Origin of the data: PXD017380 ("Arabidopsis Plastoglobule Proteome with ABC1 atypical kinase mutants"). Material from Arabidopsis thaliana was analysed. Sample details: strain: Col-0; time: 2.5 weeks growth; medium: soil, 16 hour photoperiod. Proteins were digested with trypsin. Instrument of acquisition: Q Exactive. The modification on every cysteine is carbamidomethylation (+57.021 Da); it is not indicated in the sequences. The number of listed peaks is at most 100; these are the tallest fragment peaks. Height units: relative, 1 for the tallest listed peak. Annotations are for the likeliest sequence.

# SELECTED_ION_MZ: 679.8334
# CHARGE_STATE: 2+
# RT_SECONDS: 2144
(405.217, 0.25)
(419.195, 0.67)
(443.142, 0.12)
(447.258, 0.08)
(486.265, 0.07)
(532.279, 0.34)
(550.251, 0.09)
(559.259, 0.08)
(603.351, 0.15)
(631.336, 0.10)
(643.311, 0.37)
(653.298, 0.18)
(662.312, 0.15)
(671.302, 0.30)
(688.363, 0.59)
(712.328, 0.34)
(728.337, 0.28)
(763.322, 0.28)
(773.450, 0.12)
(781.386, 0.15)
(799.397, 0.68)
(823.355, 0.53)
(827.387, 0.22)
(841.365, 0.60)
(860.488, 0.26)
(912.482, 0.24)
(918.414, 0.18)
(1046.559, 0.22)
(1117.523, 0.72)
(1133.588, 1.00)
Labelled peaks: 405.217: b3; 419.195: y3; 532.279: y4; 550.251: y9-H2O^2; 559.259: y9^2; 631.336: y5; 653.298: b5-H2O; 671.302: b5; 688.363: y6; 799.397: a7; 823.355: y7-H2O; 827.387: b7; 841.365: y7; 1117.523: y9
Putative peptide: LQYLEGVIDER and an aluminium ion in place of three protons (+23.958 Da), position not fixed by the fragments - fairly high